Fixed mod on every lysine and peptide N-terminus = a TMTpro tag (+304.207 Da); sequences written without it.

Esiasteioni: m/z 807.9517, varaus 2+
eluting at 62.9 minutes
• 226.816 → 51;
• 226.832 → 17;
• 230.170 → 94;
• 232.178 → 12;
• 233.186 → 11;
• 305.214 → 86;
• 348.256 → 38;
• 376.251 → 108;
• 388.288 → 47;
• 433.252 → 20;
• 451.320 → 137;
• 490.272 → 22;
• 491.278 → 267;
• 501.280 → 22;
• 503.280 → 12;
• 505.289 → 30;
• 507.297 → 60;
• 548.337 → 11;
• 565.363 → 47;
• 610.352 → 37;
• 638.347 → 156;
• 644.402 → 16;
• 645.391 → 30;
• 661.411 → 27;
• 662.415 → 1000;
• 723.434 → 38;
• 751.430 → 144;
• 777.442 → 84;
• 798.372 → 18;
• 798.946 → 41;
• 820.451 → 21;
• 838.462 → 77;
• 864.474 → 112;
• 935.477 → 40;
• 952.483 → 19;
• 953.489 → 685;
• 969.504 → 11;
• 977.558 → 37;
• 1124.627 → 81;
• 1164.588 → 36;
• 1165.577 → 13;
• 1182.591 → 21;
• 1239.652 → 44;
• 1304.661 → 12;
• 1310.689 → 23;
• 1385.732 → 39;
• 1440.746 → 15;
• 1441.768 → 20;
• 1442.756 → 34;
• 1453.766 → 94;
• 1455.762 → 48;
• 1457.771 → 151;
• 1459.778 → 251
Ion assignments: y1 +K at 451.320, y2 +N at 565.363, y3 +P at 662.415, y4 +D at 777.442, y5 +S at 864.474, y6 +L at 977.558, y7 +F at 1124.627, y8 +D at 1239.652, b1 +A at 376.251, b2 +D at 491.278, b3 +F at 638.347, b4 +L at 751.430, b5 +S at 838.462, b6 +D at 953.489, b8 +PN at 1164.588, y2-NH3 at 548.337, y3-H2O at 644.402, y3-NH3 at 645.391, b5-H2O at 820.451, b6-H2O at 935.477, a1 at 348.256, a3 at 610.352, a4 at 723.434, precursor-H2O++ at 798.946, cleaved tag at 305.214
Possible peptides:
  ADFLSDPNK | 0.99
Calculated mass: 1613.8910 Da
Explained intensity: 74%
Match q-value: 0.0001
Residues the ladder does not order: none

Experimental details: Digestion enzyme: trypsin. These spectra were measured on Orbitrap Fusion Lumos.